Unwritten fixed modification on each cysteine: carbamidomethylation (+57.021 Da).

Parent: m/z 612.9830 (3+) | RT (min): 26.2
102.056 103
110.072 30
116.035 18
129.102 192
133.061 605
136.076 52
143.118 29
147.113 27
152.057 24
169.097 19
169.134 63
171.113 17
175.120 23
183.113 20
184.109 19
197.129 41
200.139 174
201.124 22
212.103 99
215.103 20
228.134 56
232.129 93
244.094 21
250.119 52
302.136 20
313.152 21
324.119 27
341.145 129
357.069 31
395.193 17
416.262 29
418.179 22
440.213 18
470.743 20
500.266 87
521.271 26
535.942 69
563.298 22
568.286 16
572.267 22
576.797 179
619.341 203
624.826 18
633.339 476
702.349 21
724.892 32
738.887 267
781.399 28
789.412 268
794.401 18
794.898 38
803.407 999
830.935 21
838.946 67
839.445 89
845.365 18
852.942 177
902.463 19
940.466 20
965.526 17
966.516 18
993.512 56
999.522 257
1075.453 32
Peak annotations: y1 (133.061), y2 (232.129), y5 (572.267), b2 (171.113), b11++ (576.797), b12++ (633.339), b14++ (738.887), b15++ (803.407), b16++ (852.942), y1-NH3 (116.035), y2-NH3 (215.103), b4-NH3++ (184.109), b11-NH3++ (568.286), b12-NH3++ (624.826), b15-H2O++ (794.401), b15-NH3++ (794.898), a2 (143.118), internal-PN (212.103), internal-NE (244.094), internal-PNE (341.145), internal-PNEV (440.213), immonium E (102.056)
Top candidate: AVRGNDGRPTQLPNEVN
Reliability: fairly high
Not ruled out: -
Monoisotopic mass: 1835.9238 Da
Error: +1.8 ppm
Bonds covered: 6 of 16
Specificity: one end was not made by the enzyme

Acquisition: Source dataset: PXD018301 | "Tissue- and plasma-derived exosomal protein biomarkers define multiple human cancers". Species listed for the study: Homo sapiens and Mus musculus. Sample conditions: strain: AsPC-1 (pancreatic cancer cell line); material: exosomes from cell culture supernatant; extract: sequential ultracentrifugation, tryptic digest. The protease here was trypsin. Fragmentation used: HCD.